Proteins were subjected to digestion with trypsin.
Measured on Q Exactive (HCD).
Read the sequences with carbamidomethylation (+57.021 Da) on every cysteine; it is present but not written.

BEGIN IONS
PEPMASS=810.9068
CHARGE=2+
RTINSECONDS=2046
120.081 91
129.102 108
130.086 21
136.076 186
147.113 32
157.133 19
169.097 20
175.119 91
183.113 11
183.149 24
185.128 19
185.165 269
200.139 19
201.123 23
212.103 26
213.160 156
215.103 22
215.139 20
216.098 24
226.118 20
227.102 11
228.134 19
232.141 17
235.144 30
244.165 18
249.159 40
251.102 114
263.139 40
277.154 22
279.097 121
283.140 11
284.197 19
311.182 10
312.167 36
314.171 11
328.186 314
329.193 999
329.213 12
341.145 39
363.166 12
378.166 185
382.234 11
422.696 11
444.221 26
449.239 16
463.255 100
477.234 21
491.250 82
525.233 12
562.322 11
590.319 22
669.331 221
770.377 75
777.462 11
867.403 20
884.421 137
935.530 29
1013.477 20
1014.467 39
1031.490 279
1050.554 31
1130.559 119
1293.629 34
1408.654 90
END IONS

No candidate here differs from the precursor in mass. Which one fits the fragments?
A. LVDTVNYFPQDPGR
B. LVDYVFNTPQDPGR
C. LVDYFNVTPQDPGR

The answer is LVDYVFNTPQDPGR, option B.

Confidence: 0.99
Identified fragments:
120.081,imm. F
136.076,imm. Y
175.119,y1+
185.165,a2+
213.160,b2+
215.103,VD internal
216.098,NT internal
226.118,PQ internal
232.141,y2+
235.144,YV-CO internal
251.102,DY-CO internal
263.139,YV internal
279.097,DY internal
311.182,y3-H2O+
312.167,y3-NH3+
328.186,b3+
329.193,y3+
341.145,PQD internal
363.166,FNT internal
378.166,VDY internal
444.221,y4+
463.255,a4+
477.234,VDYV internal
491.250,b4+
525.233,DYVF internal
562.322,a5+
590.319,b5+
669.331,y6+
770.377,y7+
867.403,y8-NH3+
884.421,y8+
1013.477,y9-H2O+
1014.467,y9-NH3+
1031.490,y9+
1130.559,y10+
1293.629,y11+
1408.654,y12+